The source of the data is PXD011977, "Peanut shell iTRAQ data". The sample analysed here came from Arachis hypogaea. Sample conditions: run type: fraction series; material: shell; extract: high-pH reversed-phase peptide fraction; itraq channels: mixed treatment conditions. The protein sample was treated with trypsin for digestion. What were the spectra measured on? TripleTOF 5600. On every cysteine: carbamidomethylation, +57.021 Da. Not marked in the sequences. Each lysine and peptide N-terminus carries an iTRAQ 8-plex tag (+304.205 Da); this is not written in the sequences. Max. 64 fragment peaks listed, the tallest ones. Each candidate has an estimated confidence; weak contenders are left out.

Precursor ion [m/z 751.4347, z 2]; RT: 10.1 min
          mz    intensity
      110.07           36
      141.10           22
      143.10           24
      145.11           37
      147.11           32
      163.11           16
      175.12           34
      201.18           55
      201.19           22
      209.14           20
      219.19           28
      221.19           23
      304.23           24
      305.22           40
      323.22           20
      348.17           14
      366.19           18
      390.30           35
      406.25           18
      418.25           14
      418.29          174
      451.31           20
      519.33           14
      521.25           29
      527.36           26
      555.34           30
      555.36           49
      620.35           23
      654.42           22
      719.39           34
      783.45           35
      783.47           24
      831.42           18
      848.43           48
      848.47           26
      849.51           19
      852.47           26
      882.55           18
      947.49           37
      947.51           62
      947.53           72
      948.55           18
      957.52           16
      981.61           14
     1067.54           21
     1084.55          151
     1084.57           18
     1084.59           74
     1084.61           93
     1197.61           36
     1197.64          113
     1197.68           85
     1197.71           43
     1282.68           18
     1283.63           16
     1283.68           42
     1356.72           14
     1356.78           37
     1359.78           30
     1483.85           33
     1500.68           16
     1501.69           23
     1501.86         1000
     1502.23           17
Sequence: LHVEVVSTSAR, probability 0.99
Formula: C58[13C]7H112N19[15N]O20 | Calculated monoisotopic mass: 1500.8567 Da | Error: -1.2 ppm | Bonds covered: 7 of 10 | Protein match: Synaptotagmin (Ahy_A03g016421, A0A445E374) | Taxon: Arachis hypogaea | Stretches of unproven order: S7-A10
Peaks accounted for: 110.07 H immonium, 175.12 y1, 390.30 a1, 418.29 b1, 527.36 a2, 555.36 b2, 620.35 y6, 654.42 b3, 719.39 y7, 783.47 b4, 831.42 y8-17, 882.55 b5, 947.51 y9, 981.61 b6, 1067.54 y10-17, 1084.57 y10, 1501.86 precursor